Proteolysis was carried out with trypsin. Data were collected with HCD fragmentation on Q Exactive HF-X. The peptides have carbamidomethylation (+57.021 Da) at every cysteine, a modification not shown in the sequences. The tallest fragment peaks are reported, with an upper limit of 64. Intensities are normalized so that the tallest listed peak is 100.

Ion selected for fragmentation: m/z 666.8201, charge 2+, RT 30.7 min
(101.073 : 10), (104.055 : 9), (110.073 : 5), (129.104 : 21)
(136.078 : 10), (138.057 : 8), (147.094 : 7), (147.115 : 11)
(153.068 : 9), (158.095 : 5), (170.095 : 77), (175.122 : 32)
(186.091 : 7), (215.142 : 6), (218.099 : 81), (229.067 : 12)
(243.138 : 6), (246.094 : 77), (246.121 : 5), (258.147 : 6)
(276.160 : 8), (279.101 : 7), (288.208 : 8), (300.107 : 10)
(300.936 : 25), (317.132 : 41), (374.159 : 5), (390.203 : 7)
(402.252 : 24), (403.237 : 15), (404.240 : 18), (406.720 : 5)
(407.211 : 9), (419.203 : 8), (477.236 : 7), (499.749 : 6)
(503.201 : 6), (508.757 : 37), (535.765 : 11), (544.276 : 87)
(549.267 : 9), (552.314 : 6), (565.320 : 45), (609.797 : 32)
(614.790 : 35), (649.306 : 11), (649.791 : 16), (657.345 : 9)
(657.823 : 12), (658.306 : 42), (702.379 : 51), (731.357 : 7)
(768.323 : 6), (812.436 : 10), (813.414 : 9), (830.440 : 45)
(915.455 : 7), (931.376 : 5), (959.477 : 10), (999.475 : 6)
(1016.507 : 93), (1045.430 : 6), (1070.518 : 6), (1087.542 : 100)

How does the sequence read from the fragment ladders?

Precursor m/z = 666.8201, charge = 2+, neutral mass = 1331.626 Da.

The y-ion series, read from the C-terminus, with a start of 19.018 (water plus a proton):
y1 175.122: +156.104 = R
y2 288.208: +113.086 = L/I
y3 402.252: +114.044 = N
y4 565.320: +163.068 = Y
y5 702.379: +137.059 = H
y6 830.440: +128.061 = Q
y7 959.477: +129.037 = E
y8 1016.507: +57.030 = G
y9 1087.542: +71.035 = A
Taking the last y ion from MH+ leaves 245.09 = a mass that would fit M + N

Series: b; read from: N-terminus; start: a proton (1.007):
b2 246.094: +245.087 = a mass that would fit M + N
b3 317.132: +71.038 = A
b4 374.159: +57.027 = G
b5 503.201: +129.042 = E
b7 768.323: +265.122 = a mass that would fit H + Q
b9 1045.430: +277.107 = a mass that would fit N + Y
Delta mass, final b ion to full peptide (MH+ minus water): 269.19 = a mass that would fit L/I + R

From these steps alone: <gap 245.087>AGEQHYNLR. L = Leu or Ile.

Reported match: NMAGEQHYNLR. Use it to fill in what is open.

NM accounts for the 245.087 gap (calc. 245.083).
Total: 1331.604 Da calculated, 1331.626 Da from the precursor.

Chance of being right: 99%
Matched peaks: 175.12 -> y1 +R | 288.21 -> y2 +L | 402.25 -> y3 +N | 565.32 -> y4 +Y | 702.38 -> y5 +H | 830.44 -> y6 +Q | 959.48 -> y7 +E | 1016.51 -> y8 +G | 508.76 -> y8++ | 1087.54 -> y9 +A | 544.28 -> y9++ | 609.80 -> y10++ +M | 246.09 -> b2 +NM | 317.13 -> b3 +A | 374.16 -> b4 +G | 503.20 -> b5 +E | 768.32 -> b7 +QH | 1045.43 -> b9 +YN | 158.10 -> y1-NH3 | 813.41 -> y6-NH3 | 407.21 -> y6-NH3++ | 999.48 -> y8-NH3 | 499.75 -> y8-H2O++ | 1070.52 -> y9-NH3 | 535.77 -> y9-NH3++ | 229.07 -> b2-NH3 | 300.11 -> b3-NH3 | 218.10 -> a2 | 658.31 -> p-NH3++ | 101.07 -> imm. Q | 104.06 -> imm. M | 110.07 -> imm. H | 136.08 -> imm. Y